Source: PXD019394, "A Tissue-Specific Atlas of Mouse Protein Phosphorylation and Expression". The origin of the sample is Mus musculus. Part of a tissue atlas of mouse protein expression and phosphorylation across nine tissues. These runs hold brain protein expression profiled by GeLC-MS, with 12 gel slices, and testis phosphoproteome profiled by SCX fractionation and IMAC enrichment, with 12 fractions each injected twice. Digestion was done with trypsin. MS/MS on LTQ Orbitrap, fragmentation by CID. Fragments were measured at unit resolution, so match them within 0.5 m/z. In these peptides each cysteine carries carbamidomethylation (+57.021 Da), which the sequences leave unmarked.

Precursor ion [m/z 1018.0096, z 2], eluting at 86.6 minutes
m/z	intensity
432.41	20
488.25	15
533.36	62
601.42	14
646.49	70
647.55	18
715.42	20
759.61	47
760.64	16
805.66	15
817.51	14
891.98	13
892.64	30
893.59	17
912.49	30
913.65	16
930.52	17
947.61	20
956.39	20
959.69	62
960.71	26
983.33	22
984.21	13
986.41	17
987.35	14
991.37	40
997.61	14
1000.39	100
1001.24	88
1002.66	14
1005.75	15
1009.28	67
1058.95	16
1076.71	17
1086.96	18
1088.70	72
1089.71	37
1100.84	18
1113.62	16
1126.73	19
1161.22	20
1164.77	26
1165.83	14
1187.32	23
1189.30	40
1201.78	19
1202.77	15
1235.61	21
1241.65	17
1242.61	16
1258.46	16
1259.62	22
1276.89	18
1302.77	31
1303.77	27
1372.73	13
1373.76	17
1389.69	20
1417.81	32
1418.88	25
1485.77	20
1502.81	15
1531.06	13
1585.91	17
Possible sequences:
* QTCDLDTLESLLLTAADR | 0.99
Modifications: only the fixed ones; Formula: C84H143N23O33S; Intensity explained: 51%; Cleavages seen: 10 of 17; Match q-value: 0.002; From protein: UDP-glucose:glycoprotein glucosyltransferase 1 (Uggt1, Q6P5E4); Residues: 157-174; Neutral mass: 2034.005 Da; Stretches of unproven order: Q1-D4, S10-L11, A15-R18
Assignments:
y4+ 432.41
b4-NH3+ 488.25
y5+ 533.36
b5-NH3+ or y11++ 601.42
y6+ 646.49
y6+ iso1 647.55
b6-H2O+ 715.42
y7+ 759.61
y7+ iso1 760.64
b8-NH3+ 930.52
b8+ 947.61
y9+ 959.69
y9+ iso1 960.71
precursor-H2O++ 1009.28
y10+ 1088.70
y10+ iso1 1089.71
y11+ 1201.78
y11+ iso1 1202.77
b11-NH3+ 1259.62
y12+ 1302.77
y12+ iso1 1303.77
b12-NH3+ 1372.73
b12+ 1389.69
y13+ 1417.81
y13+ iso1 1418.88
b13-NH3+ 1485.77
b13+ 1502.81
y14+ 1531.06
b14-H2O+ 1585.91